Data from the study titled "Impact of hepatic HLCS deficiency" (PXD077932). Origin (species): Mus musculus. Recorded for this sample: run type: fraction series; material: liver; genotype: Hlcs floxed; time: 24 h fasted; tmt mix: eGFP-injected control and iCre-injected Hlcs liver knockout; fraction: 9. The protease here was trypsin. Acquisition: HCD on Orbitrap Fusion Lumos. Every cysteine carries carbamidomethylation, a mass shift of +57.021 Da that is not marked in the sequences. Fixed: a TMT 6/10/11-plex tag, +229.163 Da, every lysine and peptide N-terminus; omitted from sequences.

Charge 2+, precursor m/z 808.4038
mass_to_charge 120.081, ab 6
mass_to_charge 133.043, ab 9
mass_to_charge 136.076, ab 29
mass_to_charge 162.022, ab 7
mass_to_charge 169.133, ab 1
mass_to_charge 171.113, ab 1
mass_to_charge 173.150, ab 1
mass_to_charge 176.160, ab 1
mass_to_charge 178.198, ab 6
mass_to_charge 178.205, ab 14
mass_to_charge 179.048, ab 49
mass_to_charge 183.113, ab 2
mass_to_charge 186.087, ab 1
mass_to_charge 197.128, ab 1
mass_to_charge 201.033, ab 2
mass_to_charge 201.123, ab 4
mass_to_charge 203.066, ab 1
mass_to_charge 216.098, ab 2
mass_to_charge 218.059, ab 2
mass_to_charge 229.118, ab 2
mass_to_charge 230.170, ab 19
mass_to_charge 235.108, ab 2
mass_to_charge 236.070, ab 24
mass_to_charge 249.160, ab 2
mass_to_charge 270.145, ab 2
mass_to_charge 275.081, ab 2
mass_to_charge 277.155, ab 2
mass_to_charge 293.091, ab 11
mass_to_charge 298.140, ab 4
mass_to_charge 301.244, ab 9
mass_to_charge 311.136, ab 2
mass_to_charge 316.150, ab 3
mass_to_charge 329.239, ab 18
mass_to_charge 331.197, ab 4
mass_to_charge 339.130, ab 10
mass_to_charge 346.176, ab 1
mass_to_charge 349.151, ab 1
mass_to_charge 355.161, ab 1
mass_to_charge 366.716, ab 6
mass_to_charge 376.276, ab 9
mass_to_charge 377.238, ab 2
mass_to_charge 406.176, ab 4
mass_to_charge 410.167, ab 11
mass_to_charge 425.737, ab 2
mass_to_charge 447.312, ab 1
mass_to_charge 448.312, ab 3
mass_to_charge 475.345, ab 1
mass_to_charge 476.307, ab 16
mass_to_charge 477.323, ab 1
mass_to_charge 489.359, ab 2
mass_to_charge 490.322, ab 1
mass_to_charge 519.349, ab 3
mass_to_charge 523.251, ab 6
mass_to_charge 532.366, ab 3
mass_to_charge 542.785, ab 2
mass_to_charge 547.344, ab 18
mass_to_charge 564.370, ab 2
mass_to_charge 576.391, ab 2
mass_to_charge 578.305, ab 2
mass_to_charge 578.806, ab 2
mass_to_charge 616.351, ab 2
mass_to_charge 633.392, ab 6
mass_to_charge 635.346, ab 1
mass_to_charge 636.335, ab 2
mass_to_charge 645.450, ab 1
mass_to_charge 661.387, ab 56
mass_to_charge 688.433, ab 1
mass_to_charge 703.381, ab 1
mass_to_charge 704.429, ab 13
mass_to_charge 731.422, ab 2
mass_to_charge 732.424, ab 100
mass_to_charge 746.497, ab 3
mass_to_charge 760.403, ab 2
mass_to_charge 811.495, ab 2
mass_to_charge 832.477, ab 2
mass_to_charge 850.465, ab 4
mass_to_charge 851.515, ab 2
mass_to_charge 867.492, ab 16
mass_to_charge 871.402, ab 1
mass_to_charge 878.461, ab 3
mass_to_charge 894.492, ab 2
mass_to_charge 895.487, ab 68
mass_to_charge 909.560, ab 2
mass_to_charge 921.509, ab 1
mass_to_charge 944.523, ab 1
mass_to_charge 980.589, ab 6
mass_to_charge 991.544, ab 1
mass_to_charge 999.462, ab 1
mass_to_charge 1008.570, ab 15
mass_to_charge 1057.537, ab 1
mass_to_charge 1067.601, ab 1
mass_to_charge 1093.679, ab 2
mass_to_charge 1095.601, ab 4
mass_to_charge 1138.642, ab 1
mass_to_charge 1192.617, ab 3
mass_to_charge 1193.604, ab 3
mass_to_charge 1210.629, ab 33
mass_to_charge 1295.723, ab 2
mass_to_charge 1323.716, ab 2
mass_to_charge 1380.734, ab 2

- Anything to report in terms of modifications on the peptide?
  None to report.

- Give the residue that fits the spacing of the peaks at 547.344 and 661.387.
  The two peaks differ by 114.043; this matches asparagine (N), residue mass 114.043.

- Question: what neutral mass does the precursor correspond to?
  1614.793 Da = 2 × (m/z − 1.00728).

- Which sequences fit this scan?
  VFANAYLSDLGGC
Reliability: 0.99
Other candidates: none

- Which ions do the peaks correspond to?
  732.424,b5
895.487,b6
661.387,b4
179.048,y1
1210.629,b9
136.076,imm(Y)
236.070,y2
230.170,intact tag
329.239,b1
547.344,b3
476.307,b2
867.492,a6
1008.570,b7
704.429,a5
293.091,y3
133.043,imm(C(cam))
301.244,a1
633.392,a4
120.081,imm(F)
1095.601,b8
201.123,int(LS)
298.140,int(LSD-18)
406.176,y4
1192.617,b9-18
878.461,b6-17
1193.604,b9-17
519.349,a3
316.150,int(LSD)
448.312,a2
249.160,int(YL-28)
218.059,y2-18
1323.716,b10
277.155,int(YL)
235.108,int(AY)
183.113,int(LS-18)
229.118,int(DL)
1295.723,a10
275.081,y3-18
1380.734,b11
991.544,b7-17
171.113,int(LG)
203.066,int(SD)
349.151,int(NAY)
186.087,int(AN)

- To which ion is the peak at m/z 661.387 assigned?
  What appears at m/z 661.387 is b4, namely the first 4 residues (VFAN), charge 1+.

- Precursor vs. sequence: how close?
  The theoretical value, m/z 808.4030, yields a relative error of +1.0 ppm.